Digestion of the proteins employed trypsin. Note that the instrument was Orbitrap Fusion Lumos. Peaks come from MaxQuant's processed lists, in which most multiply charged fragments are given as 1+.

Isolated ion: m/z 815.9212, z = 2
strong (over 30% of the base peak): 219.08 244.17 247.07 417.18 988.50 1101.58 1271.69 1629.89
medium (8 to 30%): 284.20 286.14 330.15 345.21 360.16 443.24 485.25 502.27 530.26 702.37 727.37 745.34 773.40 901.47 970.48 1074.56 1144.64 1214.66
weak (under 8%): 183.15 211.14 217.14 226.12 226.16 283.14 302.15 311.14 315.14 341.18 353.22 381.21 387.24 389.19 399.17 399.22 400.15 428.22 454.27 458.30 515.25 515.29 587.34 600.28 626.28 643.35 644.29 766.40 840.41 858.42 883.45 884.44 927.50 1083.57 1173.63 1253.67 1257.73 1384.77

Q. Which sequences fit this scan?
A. DMLGLLSQADELTPK, probability 99%

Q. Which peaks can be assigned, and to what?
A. y9 (988.50); y10 (1101.58); y12 (1271.69); b2 (247.07); b4 (417.18); a2 (219.08); y2 (244.17); b5 (530.26); y3 (345.21); y7 (773.40); y11 (1214.66); a5 (502.27); y8 (901.47); internal LGL (284.20); b3 (360.16); y6 (702.37); y9-H2O (970.48); y10-H2O (1083.57); y13 (1384.77); y5 (587.34); b6 (643.35); y8-NH3 (884.44); y12-H2O (1253.67); y8-H2O (883.45); b4-H2O (399.17); internal MLG (302.15); y4 (458.30); y2-H2O (226.16); a4 (389.19)

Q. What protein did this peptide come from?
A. Low-affinity phosphate transporter PHO90 (PHO90, P39535), residues 353 to 367.

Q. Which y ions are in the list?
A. y2, y3, y4, y5, y6, y7, y8, y9, y10, y11, y12 and y13.